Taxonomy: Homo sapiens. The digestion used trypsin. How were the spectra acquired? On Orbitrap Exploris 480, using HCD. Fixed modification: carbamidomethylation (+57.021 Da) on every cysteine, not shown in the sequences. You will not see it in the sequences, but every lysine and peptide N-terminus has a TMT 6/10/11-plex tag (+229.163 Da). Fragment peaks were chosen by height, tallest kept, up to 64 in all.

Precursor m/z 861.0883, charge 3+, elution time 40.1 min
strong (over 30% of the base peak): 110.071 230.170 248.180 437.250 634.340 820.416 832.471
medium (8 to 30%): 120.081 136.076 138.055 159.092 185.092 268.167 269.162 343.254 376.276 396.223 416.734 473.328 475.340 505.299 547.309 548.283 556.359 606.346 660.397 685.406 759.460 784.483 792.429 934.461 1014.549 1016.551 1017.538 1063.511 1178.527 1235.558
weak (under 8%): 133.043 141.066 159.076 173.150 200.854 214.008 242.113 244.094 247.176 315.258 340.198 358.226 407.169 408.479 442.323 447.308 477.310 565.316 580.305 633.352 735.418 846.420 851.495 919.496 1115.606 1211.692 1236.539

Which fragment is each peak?
| m/z | ion |
|---|---|
| 110.071 | immonium H |
| 120.081 | immonium F |
| 141.066 | internal GT-H2O |
| 159.076 | internal GT |
| 159.092 | immonium W |
| 185.092 | internal PS |
| 230.170 | cleaved tag |
| 242.113 | internal SPG |
| 244.094 | internal NE |
| 268.167 | internal PGL |
| 269.162 | y2 |
| 340.198 | y3 |
| 358.226 | b2 |
| 396.223 | internal PGLQ |
| 416.734 | y8 2+ |
| 437.250 | y4 |
| 477.310 | a3 |
| 505.299 | b3 |
| 548.283 | y5-NH3 |
| 565.316 | y5 |
| 580.305 | internal PSPGLQ |
| 606.346 | a4 |
| 634.340 | b4 |
| 735.418 | y7 |
| 792.429 | a5 |
| 820.416 | b5 |
| 832.471 | y8 |
| 919.496 | y9 |
| 934.461 | b6 |
| 1016.551 | y10 |
| 1063.511 | b7 |
| 1178.527 | b8 |
| 1235.558 | b9 |

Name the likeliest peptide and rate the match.
AGFEWNEDGAGTTPSPGLQPAHL
ID confidence: very strong

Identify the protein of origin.
Pigment epithelium-derived factor (SERPINF1, P36955), residues 360 to 382.

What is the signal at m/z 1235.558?
m/z 1235.558 corresponds to b9, i.e. the first 9 residues (AGFEWNEDG), charge 1+.